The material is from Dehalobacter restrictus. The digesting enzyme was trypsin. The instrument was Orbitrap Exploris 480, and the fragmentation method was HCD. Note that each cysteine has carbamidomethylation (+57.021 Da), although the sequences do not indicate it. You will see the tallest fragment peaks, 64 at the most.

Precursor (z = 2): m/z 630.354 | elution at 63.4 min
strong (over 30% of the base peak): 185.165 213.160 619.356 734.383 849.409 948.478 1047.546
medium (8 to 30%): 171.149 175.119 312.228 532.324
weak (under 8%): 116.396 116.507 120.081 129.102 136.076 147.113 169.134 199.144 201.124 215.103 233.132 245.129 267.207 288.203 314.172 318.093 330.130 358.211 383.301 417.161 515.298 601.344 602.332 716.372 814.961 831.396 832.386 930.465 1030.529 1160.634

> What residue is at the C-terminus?
R, arginine.

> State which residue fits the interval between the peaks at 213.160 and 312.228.
That is a gap of 99.068, so it matches valine (V) (residue mass 99.068).

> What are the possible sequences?
VLVVDDSPFIR
How sure: 99%

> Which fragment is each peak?
175.119 → y1
288.203 → y2
532.324 → y4
619.356 → y5
734.383 → y6
849.409 → y7
948.478 → y8
1047.546 → y9
1160.634 → y10
213.160 → b2
312.228 → b3
515.298 → y4-NH3
601.344 → y5-H2O
602.332 → y5-NH3
716.372 → y6-H2O
831.396 → y7-H2O
832.386 → y7-NH3
930.465 → y8-H2O
1030.529 → y9-NH3
185.165 → a2
171.149 → int VV-CO
199.144 → int VV
215.103 → int VD
245.129 → int PF
314.172 → int VVD
318.093 → int DDS
330.130 → int VDD
358.211 → int PFI
417.161 → int VDDS
120.081 → immonium F

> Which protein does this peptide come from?
Protein-glutamate methylesterase/protein-glutamine glutaminase (cheB, A0A857DMB8), residues 10 to 20.